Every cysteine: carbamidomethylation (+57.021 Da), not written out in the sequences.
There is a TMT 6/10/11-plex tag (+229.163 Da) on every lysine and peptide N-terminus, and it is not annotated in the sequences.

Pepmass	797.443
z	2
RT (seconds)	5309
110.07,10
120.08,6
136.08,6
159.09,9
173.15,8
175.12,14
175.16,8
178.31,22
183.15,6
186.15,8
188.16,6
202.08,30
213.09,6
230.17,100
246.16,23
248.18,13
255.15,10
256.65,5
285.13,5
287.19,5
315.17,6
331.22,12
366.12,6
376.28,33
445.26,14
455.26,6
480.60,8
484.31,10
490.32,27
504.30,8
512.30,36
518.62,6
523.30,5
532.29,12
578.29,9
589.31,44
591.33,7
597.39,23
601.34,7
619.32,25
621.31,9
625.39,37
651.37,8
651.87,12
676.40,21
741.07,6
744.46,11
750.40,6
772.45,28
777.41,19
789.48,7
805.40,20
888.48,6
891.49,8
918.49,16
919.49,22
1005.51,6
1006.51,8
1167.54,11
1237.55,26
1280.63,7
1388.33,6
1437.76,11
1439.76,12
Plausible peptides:
1. TNSSWLWNK, probability 99%
Formula: C68[13C]8H114N16[15N]2O19; Theoretical neutral mass: 1592.8717 Da; Intensity explained: 39%; Neutral mass: 1592.871 Da; Termini: one end was not made by the enzyme; Residues whose order the peaks leave open: none
Fragment assignments:
ion	m/z
y1 +K	376.28
y2 +N	490.32
y3 +W	676.40
y4 +L	789.48
b1 +T	331.22
b2 +N	445.26
b3 +S	532.29
b4 +S	619.32
b5 +W	805.40
b6 +L	918.49
y4-NH3	772.45
a3	504.30
a4	591.33
a5	777.41
W immonium	159.09
whole tag	230.17

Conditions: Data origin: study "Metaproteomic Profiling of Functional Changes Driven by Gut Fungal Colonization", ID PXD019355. Material from Mus musculus was analysed. Conditions of this sample: material: jejunal tissue. Enzyme: trypsin. For these measurements the instrument was Orbitrap Fusion Lumos and fragmentation was done by HCD.